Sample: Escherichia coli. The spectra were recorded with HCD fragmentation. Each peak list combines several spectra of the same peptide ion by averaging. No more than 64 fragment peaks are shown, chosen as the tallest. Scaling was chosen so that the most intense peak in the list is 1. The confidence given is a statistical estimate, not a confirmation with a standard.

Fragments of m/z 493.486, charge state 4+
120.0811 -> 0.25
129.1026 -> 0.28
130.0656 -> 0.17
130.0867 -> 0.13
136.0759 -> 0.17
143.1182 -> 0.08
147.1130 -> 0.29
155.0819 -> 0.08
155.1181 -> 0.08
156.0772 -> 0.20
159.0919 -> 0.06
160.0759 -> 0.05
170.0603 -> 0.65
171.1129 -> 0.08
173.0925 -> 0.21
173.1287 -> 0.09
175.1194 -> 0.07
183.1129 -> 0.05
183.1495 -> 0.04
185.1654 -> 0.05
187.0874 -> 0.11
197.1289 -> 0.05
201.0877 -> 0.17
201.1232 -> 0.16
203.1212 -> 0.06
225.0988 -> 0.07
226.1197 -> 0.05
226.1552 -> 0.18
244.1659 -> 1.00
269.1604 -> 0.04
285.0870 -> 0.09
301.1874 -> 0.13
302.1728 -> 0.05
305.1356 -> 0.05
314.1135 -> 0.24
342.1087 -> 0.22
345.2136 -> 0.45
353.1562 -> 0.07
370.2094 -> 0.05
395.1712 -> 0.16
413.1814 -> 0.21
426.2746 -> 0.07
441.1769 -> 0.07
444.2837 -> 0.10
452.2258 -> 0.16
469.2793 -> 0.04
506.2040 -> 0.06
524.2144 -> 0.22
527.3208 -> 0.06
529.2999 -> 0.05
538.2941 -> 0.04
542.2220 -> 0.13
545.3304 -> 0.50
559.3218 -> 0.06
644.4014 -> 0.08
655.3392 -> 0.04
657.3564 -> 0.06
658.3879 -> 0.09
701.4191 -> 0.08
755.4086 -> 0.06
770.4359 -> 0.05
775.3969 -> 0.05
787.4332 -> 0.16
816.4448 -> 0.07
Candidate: HSQVFSTAEDNQSAVTIH
Match confidence: highly likely
Elemental formula: C83H127N25O31
Matched intensity: 11%
Protein: Chaperone protein DnaK (dnaK, P0A6Y8)
Peak assignments:
120.0811 -> 0.25 imm(F)
129.1026 -> 0.28 unassigned
130.0656 -> 0.17 unassigned
130.0867 -> 0.13 unassigned
136.0759 -> 0.17 unassigned
143.1182 -> 0.08 unassigned
147.1130 -> 0.29 unassigned
155.0819 -> 0.08 unassigned
155.1181 -> 0.08 unassigned
156.0772 -> 0.20 y1
159.0919 -> 0.06 unassigned
160.0759 -> 0.05 unassigned
170.0603 -> 0.65 unassigned
171.1129 -> 0.08 unassigned
173.0925 -> 0.21 unassigned
173.1287 -> 0.09 unassigned
175.1194 -> 0.07 unassigned
183.1129 -> 0.05 unassigned
183.1495 -> 0.04 unassigned
185.1654 -> 0.05 unassigned
187.0874 -> 0.11 unassigned
197.1289 -> 0.05 unassigned
201.0877 -> 0.17 unassigned
201.1232 -> 0.16 unassigned
203.1212 -> 0.06 unassigned
225.0988 -> 0.07 b2
226.1197 -> 0.05 unassigned
226.1552 -> 0.18 unassigned
244.1659 -> 1.00 unassigned
269.1604 -> 0.04 y2
285.0870 -> 0.09 unassigned
301.1874 -> 0.13 unassigned
302.1728 -> 0.05 unassigned
305.1356 -> 0.05 unassigned
314.1135 -> 0.24 unassigned
342.1087 -> 0.22 unassigned
345.2136 -> 0.45 unassigned
353.1562 -> 0.07 b3
370.2094 -> 0.05 y3
395.1712 -> 0.16 unassigned
413.1814 -> 0.21 unassigned
426.2746 -> 0.07 unassigned
441.1769 -> 0.07 unassigned
444.2837 -> 0.10 unassigned
452.2258 -> 0.16 b4
469.2793 -> 0.04 y4
506.2040 -> 0.06 unassigned
524.2144 -> 0.22 unassigned
527.3208 -> 0.06 unassigned
529.2999 -> 0.05 unassigned
538.2941 -> 0.04 unassigned
542.2220 -> 0.13 unassigned
545.3304 -> 0.50 unassigned
559.3218 -> 0.06 unassigned
644.4014 -> 0.08 unassigned
655.3392 -> 0.04 unassigned
657.3564 -> 0.06 unassigned
658.3879 -> 0.09 unassigned
701.4191 -> 0.08 unassigned
755.4086 -> 0.06 y7
770.4359 -> 0.05 unassigned
775.3969 -> 0.05 unassigned
787.4332 -> 0.16 unassigned
816.4448 -> 0.07 unassigned